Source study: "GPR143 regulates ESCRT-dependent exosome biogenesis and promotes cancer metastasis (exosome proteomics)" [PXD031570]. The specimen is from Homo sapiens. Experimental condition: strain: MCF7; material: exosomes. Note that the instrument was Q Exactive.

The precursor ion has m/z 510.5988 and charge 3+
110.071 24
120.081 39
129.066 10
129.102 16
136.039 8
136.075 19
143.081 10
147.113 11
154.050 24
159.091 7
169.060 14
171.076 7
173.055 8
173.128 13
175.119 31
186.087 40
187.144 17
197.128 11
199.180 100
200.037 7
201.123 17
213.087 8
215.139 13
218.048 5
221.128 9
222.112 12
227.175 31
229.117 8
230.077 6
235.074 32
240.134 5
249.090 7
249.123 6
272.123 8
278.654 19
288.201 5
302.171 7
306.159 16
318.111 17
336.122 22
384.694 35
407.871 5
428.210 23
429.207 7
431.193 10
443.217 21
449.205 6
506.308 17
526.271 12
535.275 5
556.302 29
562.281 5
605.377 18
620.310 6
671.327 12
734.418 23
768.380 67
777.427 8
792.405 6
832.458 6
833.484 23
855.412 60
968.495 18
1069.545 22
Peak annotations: 110.071 [immonium H], 173.128 [int. LS-28], 175.119 [y1], 187.144 [int. TL-28], 197.128 [int. TL-18], 199.180 [a2], 201.123 [int. LS], 213.087 [int. PD], 215.139 [int. TL], 222.112 [y3(2+)], 227.175 [b2], 229.117 [int. DL], 235.074 [int. SM[Oxidation]], 249.090 [int. M[Oxidation]T], 278.654 [y4(2+)], 302.171 [int. TLS], 306.159 [y2], 318.111 [int. SM[Oxidation]T-18], 336.122 [int. SM[Oxidation]T], 384.694 [y6(2+)], 428.210 [y7(2+)], 443.217 [y3], 449.205 [int. LSM[Oxidation]T], 526.271 [y9-18(2+)], 535.275 [y9(2+)], 556.302 [y4], 671.327 [y5], 768.380 [y6], 855.412 [y7], 968.495 [y8], 1069.545 [y9]
Rank 1: LLSM[Oxidation]TLSPDLHMR [near certain]
Mods: oxidation on M4; Elemental formula: C65H112N18O20S2; Calculated monoisotopic mass: 1528.7742 Da; Explained intensity: 64%; Backbone bonds with an ion: 10 of 12; Source protein: Tubulin-specific chaperone D (TBCD, Q9BTW9); Protein's organism: Homo sapiens; Residues whose order the peaks leave open: S3-M4